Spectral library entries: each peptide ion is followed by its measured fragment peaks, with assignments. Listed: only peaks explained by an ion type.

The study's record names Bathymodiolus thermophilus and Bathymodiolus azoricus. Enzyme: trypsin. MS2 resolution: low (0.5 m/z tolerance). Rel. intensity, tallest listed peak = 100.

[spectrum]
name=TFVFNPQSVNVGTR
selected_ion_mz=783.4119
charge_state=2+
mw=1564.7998
m/z,RelativeIntensity [%],label
546.39,45,y5
591.24,10,b5-H2O
592.33,12,b5-NH3
609.27,12,b5
659.48,17,y12^2+
732.39,17,y7
774.28,36,p-H2O^2+
957.54,100,y9
958.61,8,y9 isotope
1020.49,15,b9
1071.52,37,y10
1216.62,8,b11-NH3
1218.54,26,y11
1233.61,12,b11
Probability: 0.99

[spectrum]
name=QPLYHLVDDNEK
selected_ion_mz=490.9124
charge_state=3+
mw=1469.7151
m/z,RelativeIntensity [%],label
367.78,42,b6-H2O^2+
390.34,9,y3
416.01,19,y10^3+
417.11,22,y7^2+ or b7-H2O^2+
474.91,13,b8-H2O^2+
484.03,7,b8^2+
505.40,10,y4
532.38,18,b9-H2O^2+
566.89,77,y9^2+
614.43,26,y10-H2O^2+
620.37,100,y5
621.48,44,y5 isotope
623.40,46,y10^2+
654.02,16,b11-H2O^2+
719.41,48,y6
832.49,8,y7
Probability: 0.99

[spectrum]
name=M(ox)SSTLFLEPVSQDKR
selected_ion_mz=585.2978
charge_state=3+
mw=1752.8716
m/z,RelativeIntensity [%],label
303.31,35,y2
415.27,23,y7^2+
479.95,20,y8^2+
527.33,23,y9-H2O^2+
536.60,46,y9^2+ or y14^3+
552.34,21,b10-H2O^2+
610.04,86,y10^2+
665.24,19,b6-H2O
666.42,33,y11^2+
717.01,67,y12^2+
751.65,63,y13-H2O^2+
760.43,100,y13^2+
804.18,45,y14^2+
829.45,19,y7
907.39,16,b8-H2O
Probability: 0.99

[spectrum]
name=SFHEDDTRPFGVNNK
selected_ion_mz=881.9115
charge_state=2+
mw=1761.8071
m/z,RelativeIntensity [%],label
354.25,11,b3-H2O
372.17,9,b3
501.33,8,b4
616.24,23,b5
731.31,84,b6
732.47,14,b6 isotope
751.97,12,b13^2+
764.95,54,y13^2+
775.48,23,y7
873.23,78,p-H2O^2+
931.46,8,y8
988.38,39,b8
989.55,10,b8 isotope
1015.59,15,y9-NH3
1032.54,100,y9
1033.60,35,y9 isotope
1147.59,26,y10
1148.68,15,y10 isotope
1245.65,7,y11-NH3
1262.66,20,y11
1388.55,15,b12
1389.47,14,b12 isotope
1391.62,9,y12
Probability: 0.99